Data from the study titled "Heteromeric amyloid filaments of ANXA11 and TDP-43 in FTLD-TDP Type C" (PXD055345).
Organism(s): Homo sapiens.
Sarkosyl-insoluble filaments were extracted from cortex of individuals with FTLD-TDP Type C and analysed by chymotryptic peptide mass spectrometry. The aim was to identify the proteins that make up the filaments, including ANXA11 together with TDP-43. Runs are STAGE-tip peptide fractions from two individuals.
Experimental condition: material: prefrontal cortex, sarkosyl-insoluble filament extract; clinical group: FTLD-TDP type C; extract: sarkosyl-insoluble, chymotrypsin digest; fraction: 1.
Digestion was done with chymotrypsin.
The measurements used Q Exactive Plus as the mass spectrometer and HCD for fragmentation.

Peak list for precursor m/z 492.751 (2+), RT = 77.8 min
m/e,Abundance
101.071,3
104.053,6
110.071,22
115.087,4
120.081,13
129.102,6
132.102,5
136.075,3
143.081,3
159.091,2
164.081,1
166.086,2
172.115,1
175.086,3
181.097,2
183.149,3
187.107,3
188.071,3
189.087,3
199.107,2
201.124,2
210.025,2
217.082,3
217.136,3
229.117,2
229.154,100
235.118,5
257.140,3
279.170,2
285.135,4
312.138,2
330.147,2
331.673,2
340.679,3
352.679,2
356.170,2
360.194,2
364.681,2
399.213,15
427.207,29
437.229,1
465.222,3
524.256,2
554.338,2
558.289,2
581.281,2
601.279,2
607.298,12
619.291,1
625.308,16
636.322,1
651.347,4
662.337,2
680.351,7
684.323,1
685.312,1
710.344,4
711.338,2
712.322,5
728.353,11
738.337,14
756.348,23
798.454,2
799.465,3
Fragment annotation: y_2+ = 229.154; b_4+ = 427.207; b_7+ = 756.348; Imm-H = 110.071; b_6+ = 625.308; a_4+ = 399.213; b_7-H2O+ = 738.337; Imm-F = 120.081; b_6-H2O+ = 607.298; a_7+ = 728.353; Imm-M = 104.053; internal HP = 235.118; y_1+ = 132.102; a_2+ = 115.087; internal FH = 285.135; b_2+ = 143.081; internal FH-CO = 257.140; b_5+ = 524.256; y_3+ = 360.194; internal AFH = 356.170; internal PTM = 330.147; internal PT = 199.107; internal PTM-H2O = 312.138; internal PT-H2O = 181.097; y_5+ = 558.289
Suggested sequence: AAFHPTMPL
Conf.: 0.99
Calculated mass: 983.4899 Da
Intensity explained: 75%
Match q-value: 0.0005
Protein: Coatomer subunit alpha (COPA, P53621)
Residues: 211-219
Protein's organism: Homo sapiens
Order not fixed by the main ion series: F3-H4